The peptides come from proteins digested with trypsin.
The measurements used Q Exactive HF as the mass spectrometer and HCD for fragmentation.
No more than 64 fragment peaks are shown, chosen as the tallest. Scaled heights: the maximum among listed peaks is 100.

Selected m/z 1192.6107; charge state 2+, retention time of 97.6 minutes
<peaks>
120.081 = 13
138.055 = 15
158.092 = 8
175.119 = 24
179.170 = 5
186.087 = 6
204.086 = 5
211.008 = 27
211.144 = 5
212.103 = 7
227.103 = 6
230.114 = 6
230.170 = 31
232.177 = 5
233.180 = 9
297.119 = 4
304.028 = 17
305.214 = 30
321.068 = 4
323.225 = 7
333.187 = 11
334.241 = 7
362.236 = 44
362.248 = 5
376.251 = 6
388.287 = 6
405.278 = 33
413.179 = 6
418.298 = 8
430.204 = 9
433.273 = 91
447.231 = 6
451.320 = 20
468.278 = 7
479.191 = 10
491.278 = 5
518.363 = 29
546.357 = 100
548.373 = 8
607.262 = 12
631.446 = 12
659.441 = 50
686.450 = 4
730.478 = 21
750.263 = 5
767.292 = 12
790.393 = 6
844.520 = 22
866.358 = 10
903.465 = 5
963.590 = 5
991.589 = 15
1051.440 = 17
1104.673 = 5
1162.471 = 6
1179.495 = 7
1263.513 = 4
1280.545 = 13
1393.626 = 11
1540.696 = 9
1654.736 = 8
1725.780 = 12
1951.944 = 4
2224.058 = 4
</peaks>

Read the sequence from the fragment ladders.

From precursor m/z 1192.6107 and charge 2+, the neutral mass comes to 2383.207 Da.

y series (read from the C-terminus; start 19.018, water plus a proton):
y1 175.119: +156.101 = R
y3 333.187: +158.068 = perhaps A + S, or G + T (order unknown)
y4 447.231: +114.044 = N
y5 607.262: +160.031 = C(+57.02)
y6 767.292: +160.030 = C(+57.02)
y7 866.358: +99.066 = V
y9 1051.440: +185.082 = perhaps A + N, or G + Q (order unknown)
y10 1179.495: +128.055 = Q
y11 1280.545: +101.050 = T
y12 1393.626: +113.081 = L/I
y13 1540.696: +147.070 = F
y14 1654.736: +114.040 = N
y15 1725.780: +71.044 = A
y17 1951.944: +226.164 = a gap consistent with L/I + L/I
Step from the last y ion to MH+: 432.27 = perhaps Q, or A + G, after taking off the terminal +304.21 (order unknown)

In the b series, reading runs from the N-terminus and begins at a proton (1.007):
b1 362.236: +361.229 = G with the terminal +304.21
b2 433.273: +71.037 = A
b3 546.357: +113.084 = L/I
b4 659.441: +113.084 = L/I
b5 730.478: +71.037 = A
b6 844.520: +114.042 = N
b7 991.589: +147.069 = F
b8 1104.673: +113.084 = L/I

Result: (tmtpro)-GALLANFLTQ[185.082]VC(cam)C(cam)N[158.068]R, incomplete where a mass is shown. L is written for L/I.

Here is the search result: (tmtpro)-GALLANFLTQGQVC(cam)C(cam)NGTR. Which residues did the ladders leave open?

185.082 = GQ (calculated 185.080)
158.068 = GT (calculated 158.069)
Calculated mass 2383.206 Da; observed 2383.207 Da.

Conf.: 99%
Fragment annotation: b_3 (546.36); b_2 (433.27); b_4 (659.44); b_1 (362.24); a_2 (405.28); cleaved tag (305.21); a_3 (518.36); y_1 (175.12); b_6 (844.52); b_5 (730.48); y_9 (1051.44); b_7 (991.59); y_11 (1280.55); Imm-F (120.08); y_15 (1725.78); y_6 (767.29); a_4 (631.45); y_5 (607.26); y_12 (1393.63); y_3 (333.19); y_7 (866.36); y_13 (1540.70); y_4-17 (430.20); y_14 (1654.74); y_1-17 (158.09); y_10 (1179.50); a_1 (334.24); int TQ-18 (212.10); y_10-17 (1162.47); int AN (186.09); y_4 (447.23); int TQ (230.11); y_6-17 (750.26); b_8 (1104.67); a_7 (963.59); y_11-17 (1263.51); int C(cam)C(cam) (321.07); y_17 (1951.94)